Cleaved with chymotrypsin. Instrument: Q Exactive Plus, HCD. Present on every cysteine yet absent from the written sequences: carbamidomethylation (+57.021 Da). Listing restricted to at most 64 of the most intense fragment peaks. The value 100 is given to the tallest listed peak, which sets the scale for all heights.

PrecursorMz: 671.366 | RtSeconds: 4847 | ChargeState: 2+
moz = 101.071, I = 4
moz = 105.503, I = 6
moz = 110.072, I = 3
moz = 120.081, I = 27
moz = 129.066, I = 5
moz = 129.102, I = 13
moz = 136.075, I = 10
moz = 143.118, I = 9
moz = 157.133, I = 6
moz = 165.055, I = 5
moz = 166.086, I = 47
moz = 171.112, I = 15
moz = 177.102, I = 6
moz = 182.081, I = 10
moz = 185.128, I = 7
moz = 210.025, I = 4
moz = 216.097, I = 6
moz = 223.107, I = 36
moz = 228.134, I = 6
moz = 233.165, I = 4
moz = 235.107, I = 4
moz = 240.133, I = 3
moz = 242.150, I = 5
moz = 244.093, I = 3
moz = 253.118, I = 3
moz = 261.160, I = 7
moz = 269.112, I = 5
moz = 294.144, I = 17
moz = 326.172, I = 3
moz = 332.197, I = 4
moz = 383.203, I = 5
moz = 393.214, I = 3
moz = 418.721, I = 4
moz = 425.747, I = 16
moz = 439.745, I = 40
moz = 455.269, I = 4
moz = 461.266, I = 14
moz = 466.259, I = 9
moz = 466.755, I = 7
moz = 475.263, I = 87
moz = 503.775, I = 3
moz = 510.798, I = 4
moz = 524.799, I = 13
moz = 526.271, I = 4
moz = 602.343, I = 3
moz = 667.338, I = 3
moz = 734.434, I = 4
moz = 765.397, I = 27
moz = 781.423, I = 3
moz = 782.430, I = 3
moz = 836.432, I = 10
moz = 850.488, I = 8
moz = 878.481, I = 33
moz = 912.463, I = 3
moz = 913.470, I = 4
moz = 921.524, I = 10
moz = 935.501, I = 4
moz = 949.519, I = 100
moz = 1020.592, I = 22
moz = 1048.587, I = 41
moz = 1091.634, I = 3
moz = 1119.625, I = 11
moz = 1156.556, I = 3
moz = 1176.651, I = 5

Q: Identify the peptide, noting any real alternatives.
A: SQGPRPAAIAVAGF
Match confidence: 0.99

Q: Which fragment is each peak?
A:
  101.071 imm(Q)
  120.081 imm(F)
  129.066 internal-AG
  143.118 internal-AV-CO
  157.133 internal-AI-CO
  166.086 y1
  171.112 internal-AV
  185.128 internal-AI
  216.097 b2
  223.107 y2
  228.134 internal-VAG
  240.133 internal-PAA
  242.150 internal-AVA
  294.144 y3
  383.203 b8^2
  393.214 y4
  439.745 b9^2
  466.259 b10-H2O^2
  466.755 b10-NH3^2
  475.263 b10^2
  524.799 b11^2
  526.271 b5
  765.397 b8
  850.488 a9
  878.481 b9
  921.524 a10
  949.519 b10
  1020.592 a11
  1048.587 b11
  1091.634 a12
  1119.625 b12
  1176.651 b13

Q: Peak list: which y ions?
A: y1, y2, y3 and y4.

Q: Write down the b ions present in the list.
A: b2, b5, b8, b9, b10, b11, b12 and b13.

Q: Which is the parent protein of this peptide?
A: Solute carrier family 2, facilitated glucose transporter member 1 (SLC2A1, P11166), residues 396 to 409.